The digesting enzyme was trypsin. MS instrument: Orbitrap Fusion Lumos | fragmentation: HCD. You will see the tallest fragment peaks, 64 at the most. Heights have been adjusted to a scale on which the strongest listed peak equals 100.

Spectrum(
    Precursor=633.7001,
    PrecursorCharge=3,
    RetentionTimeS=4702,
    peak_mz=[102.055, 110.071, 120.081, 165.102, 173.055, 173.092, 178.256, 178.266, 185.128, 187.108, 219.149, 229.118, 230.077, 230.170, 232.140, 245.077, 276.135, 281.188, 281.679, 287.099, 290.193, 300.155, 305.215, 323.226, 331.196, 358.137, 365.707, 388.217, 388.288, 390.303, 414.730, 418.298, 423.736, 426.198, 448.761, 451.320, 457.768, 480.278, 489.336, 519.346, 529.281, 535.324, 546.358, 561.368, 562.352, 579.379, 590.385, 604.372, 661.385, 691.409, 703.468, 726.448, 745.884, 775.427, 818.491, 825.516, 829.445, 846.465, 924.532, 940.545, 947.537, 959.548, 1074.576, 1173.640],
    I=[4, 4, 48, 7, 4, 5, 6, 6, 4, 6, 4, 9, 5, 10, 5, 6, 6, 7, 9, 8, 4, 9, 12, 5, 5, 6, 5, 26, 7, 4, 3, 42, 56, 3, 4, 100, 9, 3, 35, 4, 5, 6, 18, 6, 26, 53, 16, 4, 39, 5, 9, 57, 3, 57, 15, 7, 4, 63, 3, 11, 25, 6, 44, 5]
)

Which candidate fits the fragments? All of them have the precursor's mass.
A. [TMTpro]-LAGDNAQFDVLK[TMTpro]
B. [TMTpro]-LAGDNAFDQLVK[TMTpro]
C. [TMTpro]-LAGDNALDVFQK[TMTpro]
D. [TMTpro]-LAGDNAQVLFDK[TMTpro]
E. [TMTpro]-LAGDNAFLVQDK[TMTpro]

It's C: [TMTpro]-LAGDNALDVFQK[TMTpro]. Matched b and y ions per candidate: 7 for A, 7 for B, 15 for C, 7 for D and 7 for E.

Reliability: very high
Identified fragments: imm. F (120.081); internal GD (173.055); internal AL (185.128); internal LD (229.118); internal DN (230.077); internal FQ (276.135); y2-NH3 2+ (281.679); internal GDN (287.099); y2 2+ (290.193); internal ALD (300.155); tag ion (305.215); internal AGDN (358.137); a1 (390.303); b1 (418.298); y1 (451.320); b2 (489.336); b3 (546.358); y2-H2O (561.368); y2-NH3 (562.352); y2 (579.379); b4 (661.385); y3 (726.448); b5 (775.427); y4 (825.516); b6-NH3 (829.445); b6 (846.465); y5 (940.545); b7 (959.548); b8 (1074.576); b9 (1173.640)